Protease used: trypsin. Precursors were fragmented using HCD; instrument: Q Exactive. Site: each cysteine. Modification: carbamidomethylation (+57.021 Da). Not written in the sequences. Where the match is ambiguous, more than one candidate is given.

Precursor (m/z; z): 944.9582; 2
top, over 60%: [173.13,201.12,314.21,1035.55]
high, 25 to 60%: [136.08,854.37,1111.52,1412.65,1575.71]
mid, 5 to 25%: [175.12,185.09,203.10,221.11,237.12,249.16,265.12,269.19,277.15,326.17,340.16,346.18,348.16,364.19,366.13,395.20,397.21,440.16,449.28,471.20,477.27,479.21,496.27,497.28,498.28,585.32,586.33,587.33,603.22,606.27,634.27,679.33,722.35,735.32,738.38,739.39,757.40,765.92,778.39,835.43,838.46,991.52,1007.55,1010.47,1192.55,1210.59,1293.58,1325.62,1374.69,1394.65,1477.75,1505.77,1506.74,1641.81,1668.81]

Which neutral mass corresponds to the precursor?
In daltons, 1887.902, from (m/z − 1.00728) × 2.

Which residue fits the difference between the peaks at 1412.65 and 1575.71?
The match is tyrosine (Y): gap 163.06, residue mass 163.06.

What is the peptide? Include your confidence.
SLLYSDITRPGGNMYTT - 0.99

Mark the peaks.
y2+ 221.11
y11+ 1210.59
y12+ 1325.62
y13+ 1412.65
y14+ 1575.71
b2+ 201.12
b3+ 314.21
b4+ 477.27
b6+ 679.33
b13+ 1374.69
b15+ 1668.81
y2-H2O+ 203.10
y13-H2O+ 1394.65
a2+ 173.13
a4+ 449.28
internal YT-CO 237.12
internal LY-CO 249.16
internal YT 265.12
internal LY 277.15
internal LYS-H2O 346.18
internal LYS 364.19
internal YSD 366.13
internal LYSD 479.21
immonium Y 136.08

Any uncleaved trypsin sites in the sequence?
No.

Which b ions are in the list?
b2, b3, b4, b6, b13 and b15.